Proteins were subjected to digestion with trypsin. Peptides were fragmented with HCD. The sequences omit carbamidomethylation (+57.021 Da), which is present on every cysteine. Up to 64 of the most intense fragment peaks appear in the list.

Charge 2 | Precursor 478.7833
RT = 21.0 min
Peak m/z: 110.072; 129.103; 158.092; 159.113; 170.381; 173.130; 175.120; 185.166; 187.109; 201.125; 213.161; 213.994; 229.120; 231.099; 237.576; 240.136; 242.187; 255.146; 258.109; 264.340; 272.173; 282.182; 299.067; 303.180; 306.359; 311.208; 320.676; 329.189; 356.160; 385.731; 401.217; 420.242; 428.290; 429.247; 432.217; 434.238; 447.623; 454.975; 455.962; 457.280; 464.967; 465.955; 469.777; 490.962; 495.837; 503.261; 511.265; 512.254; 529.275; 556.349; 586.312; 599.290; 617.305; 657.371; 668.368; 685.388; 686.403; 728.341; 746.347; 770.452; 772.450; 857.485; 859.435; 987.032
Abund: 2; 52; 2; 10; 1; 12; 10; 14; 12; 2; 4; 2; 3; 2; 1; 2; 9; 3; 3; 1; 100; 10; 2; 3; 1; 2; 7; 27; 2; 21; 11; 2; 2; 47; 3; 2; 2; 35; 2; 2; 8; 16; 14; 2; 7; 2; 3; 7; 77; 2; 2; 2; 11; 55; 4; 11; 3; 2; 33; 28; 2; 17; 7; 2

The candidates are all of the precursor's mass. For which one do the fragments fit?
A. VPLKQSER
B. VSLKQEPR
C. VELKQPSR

B
How many b and y ions does each candidate match? 3 for A, 14 for B and 4 for C.

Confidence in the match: almost certain
Fragment annotation: y1-17 at 158.092 | a2 at 159.113 | internal SL-28 at 173.130 | y1 at 175.120 | b2 at 187.109 | internal SL at 201.125 | internal LK at 242.187 | y2-17 at 255.146 | internal QE at 258.109 | y2 at 272.173 | b3-18 at 282.182 | y5-17^2 at 320.676 | y5^2 at 329.189 | y6^2 at 385.731 | y3 at 401.217 | y7-18^2 at 420.242 | b4 at 428.290 | y7^2 at 429.247 | internal SLKQ at 457.280 | precursor-18^2 at 469.777 | y4-18 at 511.265 | y4-17 at 512.254 | y4 at 529.275 | b5 at 556.349 | y5 at 657.371 | b6-17 at 668.368 | b6 at 685.388 | y6 at 770.452 | y7 at 857.485